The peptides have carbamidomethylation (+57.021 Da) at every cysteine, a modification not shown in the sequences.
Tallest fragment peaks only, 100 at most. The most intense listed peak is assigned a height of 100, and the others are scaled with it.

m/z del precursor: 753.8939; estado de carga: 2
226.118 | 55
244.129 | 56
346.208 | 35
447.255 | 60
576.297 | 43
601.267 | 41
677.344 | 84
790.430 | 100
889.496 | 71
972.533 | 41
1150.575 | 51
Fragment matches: y_4 = 346.208, y_5 = 447.255, y_6 = 576.297, y_7 = 677.344, y_8 = 790.430, y_9 = 889.496, y_11 = 1150.575, b_3 = 244.129, y_10-CH4SO = 972.533, b_3-H2O = 226.118, b_6-NH3 = 601.267
Top candidate: AATLNM[Oxidation]VITETGAAK (very strong, 99%)
Precursor error: -1.8 ppm
Intensity explained: 100%
Bond coverage: 8 of 14
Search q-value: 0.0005

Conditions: The sample: material: biological traces on historical clothing; extract: SDS-PAGE single band, trypsin digest. The digest was prepared with trypsin. For these measurements the instrument was Orbitrap Astral.